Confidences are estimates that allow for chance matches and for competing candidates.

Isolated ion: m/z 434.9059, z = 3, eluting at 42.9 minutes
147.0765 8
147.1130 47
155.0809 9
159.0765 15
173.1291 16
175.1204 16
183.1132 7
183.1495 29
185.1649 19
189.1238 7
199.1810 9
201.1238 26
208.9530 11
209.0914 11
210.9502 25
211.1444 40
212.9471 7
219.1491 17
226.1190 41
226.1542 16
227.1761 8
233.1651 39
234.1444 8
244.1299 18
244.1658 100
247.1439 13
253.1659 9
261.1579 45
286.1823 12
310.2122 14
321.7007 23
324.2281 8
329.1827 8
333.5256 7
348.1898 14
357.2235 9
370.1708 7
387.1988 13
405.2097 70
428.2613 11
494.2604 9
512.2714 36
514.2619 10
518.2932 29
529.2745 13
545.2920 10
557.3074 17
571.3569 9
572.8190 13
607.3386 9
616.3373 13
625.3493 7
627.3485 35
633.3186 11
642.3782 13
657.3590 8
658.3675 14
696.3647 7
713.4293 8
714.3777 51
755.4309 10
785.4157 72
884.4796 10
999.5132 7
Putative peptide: ASLRELDLGSNK
Confidence: confident
Competing matches: none found
Mods: none | Chemical formula: C54H95N17O20 | Theoretical neutral mass: 1301.6939 Da | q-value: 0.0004 | Protein match: Ribonuclease inhibitor (RNH1, A0A3Q2GW51) | Protein positions: 449-460 | Protein's organism: Equus caballus | Neutral mass: 1301.696 Da | Residues the ladder does not order: L3-R4
Peak assignments:
147.0765 8 ?
147.1130 47 y1
155.0809 9 ?
159.0765 15 b2
173.1291 16 internal-SL-CO
175.1204 16 ?
183.1132 7 internal-SL-H2O
183.1495 29 ?
185.1649 19 ?
189.1238 7 ?
199.1810 9 ?
201.1238 26 internal-SL
208.9530 11 ?
209.0914 11 ?
210.9502 25 ?
211.1444 40 ?
212.9471 7 ?
219.1491 17 ?
226.1190 41 ?
226.1542 16 ?
227.1761 8 ?
233.1651 39 ?
234.1444 8 ?
244.1299 18 y2-NH3
244.1658 100 a3
247.1439 13 ?
253.1659 9 ?
261.1579 45 y2
286.1823 12 ?
310.2122 14 ?
321.7007 23 ?
324.2281 8 ?
329.1827 8 ?
333.5256 7 ?
348.1898 14 y3
357.2235 9 internal-SLR
370.1708 7 ?
387.1988 13 y4-H2O
405.2097 70 y4
428.2613 11 b4
494.2604 9 ?
512.2714 36 ?
514.2619 10 internal-RELD
518.2932 29 y5
529.2745 13 ?
545.2920 10 ?
557.3074 17 b5
571.3569 9 ?
572.8190 13 y10++
607.3386 9 ?
616.3373 13 y11++
625.3493 7 ?
627.3485 35 ?
633.3186 11 y6
642.3782 13 ?
657.3590 8 ?
658.3675 14 ?
696.3647 7 ?
713.4293 8 ?
714.3777 51 ?
755.4309 10 ?
785.4157 72 b7
884.4796 10 ?
999.5132 7 ?

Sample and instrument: Taxon: Equus caballus. The proteins had been digested by trypsin. Spectra were acquired by HCD fragmentation.